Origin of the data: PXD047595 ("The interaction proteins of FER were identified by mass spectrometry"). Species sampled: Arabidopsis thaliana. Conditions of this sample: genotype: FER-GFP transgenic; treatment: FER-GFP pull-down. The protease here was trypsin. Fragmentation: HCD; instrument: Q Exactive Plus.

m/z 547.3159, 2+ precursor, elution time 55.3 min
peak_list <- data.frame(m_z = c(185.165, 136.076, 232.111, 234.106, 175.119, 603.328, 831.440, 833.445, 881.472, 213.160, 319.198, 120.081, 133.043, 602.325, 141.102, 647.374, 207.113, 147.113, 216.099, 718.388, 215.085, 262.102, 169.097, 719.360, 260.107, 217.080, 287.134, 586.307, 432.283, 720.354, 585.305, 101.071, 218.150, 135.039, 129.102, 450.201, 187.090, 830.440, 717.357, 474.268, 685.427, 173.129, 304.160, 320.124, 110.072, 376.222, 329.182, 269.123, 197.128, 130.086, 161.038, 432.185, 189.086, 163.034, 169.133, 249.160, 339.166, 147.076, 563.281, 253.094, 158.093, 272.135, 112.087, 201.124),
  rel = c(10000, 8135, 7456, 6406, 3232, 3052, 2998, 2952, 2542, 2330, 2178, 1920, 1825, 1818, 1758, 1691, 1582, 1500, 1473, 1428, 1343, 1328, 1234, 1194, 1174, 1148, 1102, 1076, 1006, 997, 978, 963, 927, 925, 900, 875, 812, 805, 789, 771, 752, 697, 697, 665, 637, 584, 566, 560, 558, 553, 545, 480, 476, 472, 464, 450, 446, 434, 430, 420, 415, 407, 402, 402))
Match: VIYASQITAK
Confidence: firm
Molecular formula: C50H84N12O15
Theoretical neutral mass: 1092.6179 Da
Explained intensity: 37%
Bond coverage: 7 of 9
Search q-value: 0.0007
Protein match: Elongation factor 2 (LOS1, Q9ASR1)
Protein positions: 713-722
Taxon: Arabidopsis thaliana
Residues whose order the peaks leave open: V1-I2, S5-Q6
Identified fragments: {"101.071": "immonium Q", "129.102": "y1-H2O", "130.086": "y1-NH3", "136.076": "immonium Y", "147.113": "y1", "185.165": "a2", "201.124": "y2-NH3", "213.160": "b2", "218.150": "y2", "269.123": "internal-ASQ-H2O", "287.134": "internal-ASQ", "319.198": "y3", "329.182": "internal-SQI", "376.222": "b3", "432.283": "y4", "450.201": "internal-YASQ", "647.374": "y6", "881.472": "y8"}